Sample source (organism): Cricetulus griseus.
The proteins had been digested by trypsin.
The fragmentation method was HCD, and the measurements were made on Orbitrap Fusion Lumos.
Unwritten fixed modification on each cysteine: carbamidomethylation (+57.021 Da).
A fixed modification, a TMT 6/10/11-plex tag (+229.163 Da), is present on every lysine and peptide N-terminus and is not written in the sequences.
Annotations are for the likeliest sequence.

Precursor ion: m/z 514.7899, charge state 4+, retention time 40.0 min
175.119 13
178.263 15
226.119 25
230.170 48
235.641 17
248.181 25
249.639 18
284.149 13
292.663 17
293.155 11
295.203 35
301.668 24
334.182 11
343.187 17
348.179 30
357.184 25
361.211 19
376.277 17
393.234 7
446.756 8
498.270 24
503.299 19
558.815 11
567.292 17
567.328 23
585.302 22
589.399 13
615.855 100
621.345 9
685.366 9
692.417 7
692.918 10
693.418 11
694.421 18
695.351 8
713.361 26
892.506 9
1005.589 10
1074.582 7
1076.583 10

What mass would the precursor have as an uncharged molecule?
Result 2055.130 Da; calc: (m/z − 1.00728) × 4.

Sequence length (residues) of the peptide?
Peptide length = 14 residues.

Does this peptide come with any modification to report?
No.

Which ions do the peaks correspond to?
175.12 → y1 +R
589.40 → y3 +GK
295.20 → y3++
892.51 → y6 +TSD
446.76 → y6++
1005.59 → y7 +I
503.30 → y7++
567.33 → y8++ +Q
615.86 → y9++ +P
361.21 → b1 +M
498.27 → b2 +H
249.64 → b2++
585.30 → b3 +S
293.16 → b3++
713.36 → b4 +Q
357.18 → b4++
558.82 → y8-NH3++
567.29 → b3-H2O
284.15 → b3-H2O++
695.35 → b4-H2O
348.18 → b4-H2O++
685.37 → a4
226.12 → int PQ
230.17 → intact tag

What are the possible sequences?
{"MHSQIPQITSDGKR": "99%"}

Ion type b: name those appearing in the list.
b1, b2, b3 and b4.